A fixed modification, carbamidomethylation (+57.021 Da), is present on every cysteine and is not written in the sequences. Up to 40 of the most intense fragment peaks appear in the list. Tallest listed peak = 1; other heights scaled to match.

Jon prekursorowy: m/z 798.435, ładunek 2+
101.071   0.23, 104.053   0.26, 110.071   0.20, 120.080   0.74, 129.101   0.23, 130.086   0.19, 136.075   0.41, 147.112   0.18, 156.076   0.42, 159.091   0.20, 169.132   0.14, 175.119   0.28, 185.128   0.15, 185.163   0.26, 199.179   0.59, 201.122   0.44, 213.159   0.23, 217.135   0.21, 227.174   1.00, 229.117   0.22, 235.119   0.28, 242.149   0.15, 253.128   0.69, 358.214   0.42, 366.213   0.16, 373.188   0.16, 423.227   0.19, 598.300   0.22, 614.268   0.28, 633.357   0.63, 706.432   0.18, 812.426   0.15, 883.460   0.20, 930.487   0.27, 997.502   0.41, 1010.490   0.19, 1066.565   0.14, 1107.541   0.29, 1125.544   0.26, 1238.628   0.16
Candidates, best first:
1. LLMLQNALTTMLPH (confidence 99%)
Modified residues: none | Theoretical neutral mass: 1594.8575 Da | Share of listed intensity explained: 51% | From protein: Cleavage and polyadenylation specificity factor subunit 1 (CPSF1, Q10570) | Observed mass: 1594.855 Da | Peptide ends: one end was not made by the enzyme
Fragment assignments: 101.07 [Q immonium]; 104.05 [M immonium]; 110.07 [H immonium]; 156.08 [y1]; 185.13 [internal-AL]; 199.18 [a2]; 227.17 [b2]; 235.12 [y2-H2O]; 242.15 [internal-LQ]; 253.13 [y2]; 358.21 [b3]; 366.21 [y3]; 373.19 [internal-MLQ]; 598.30 [y5]; 812.43 [y7]; 883.46 [y8]; 997.50 [y9]; 1107.54 [y10-H2O]; 1238.63 [y11]

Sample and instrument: Sample from Homo sapiens. Peptides were generated by digestion with trypsin. Analysis was carried out on Q Exactive. Multiply charged fragments may be listed at their singly charged m/z, since the data were charge-deconvoluted.